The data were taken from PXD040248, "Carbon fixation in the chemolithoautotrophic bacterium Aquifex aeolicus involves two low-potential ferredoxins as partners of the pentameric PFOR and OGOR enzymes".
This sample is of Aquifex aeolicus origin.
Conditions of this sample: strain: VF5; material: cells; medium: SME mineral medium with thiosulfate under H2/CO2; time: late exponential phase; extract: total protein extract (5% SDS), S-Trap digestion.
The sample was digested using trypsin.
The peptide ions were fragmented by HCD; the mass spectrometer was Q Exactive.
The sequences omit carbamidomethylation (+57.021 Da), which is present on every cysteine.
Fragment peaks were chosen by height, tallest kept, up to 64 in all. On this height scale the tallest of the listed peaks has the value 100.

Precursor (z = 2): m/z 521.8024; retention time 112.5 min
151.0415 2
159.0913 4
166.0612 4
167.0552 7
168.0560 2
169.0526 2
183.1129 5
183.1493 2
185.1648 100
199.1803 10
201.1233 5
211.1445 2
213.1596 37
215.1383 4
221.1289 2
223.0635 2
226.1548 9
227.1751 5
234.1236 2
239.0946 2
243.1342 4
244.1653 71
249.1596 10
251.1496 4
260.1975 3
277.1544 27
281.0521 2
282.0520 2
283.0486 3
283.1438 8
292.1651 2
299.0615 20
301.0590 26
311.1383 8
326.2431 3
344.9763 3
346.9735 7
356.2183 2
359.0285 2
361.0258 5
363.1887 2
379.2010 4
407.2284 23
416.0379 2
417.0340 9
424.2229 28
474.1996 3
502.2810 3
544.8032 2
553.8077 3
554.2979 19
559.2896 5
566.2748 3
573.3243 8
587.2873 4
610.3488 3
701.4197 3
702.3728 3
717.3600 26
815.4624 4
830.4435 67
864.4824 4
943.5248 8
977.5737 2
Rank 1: VILYFYPK
Confidence: very strong
Other contenders: n/a
Modifications: none | Theoretical neutral mass: 1041.5899 Da | Mass error: +0.3 ppm | Intensity explained: 71% | Cleavages seen: 6 of 7 | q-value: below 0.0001 | Taxon: Aquifex aeolicus | Order taken from the database: P7-K8
Matched peaks:
185.1648	a2
199.1803	int(IL-CO)
213.1596	b2
226.1548	y2-H2O
227.1751	int(IL)
244.1653	y2
249.1596	int(LY-CO)
277.1544	int(LY)
283.1438	int(YF-CO)
311.1383	int(YF)
326.2431	b3
407.2284	y3
424.2229	int(LYF)
474.1996	int(YFY)
554.2979	y4
587.2873	int(LYFY)
717.3600	y5
830.4435	y6
943.5248	y7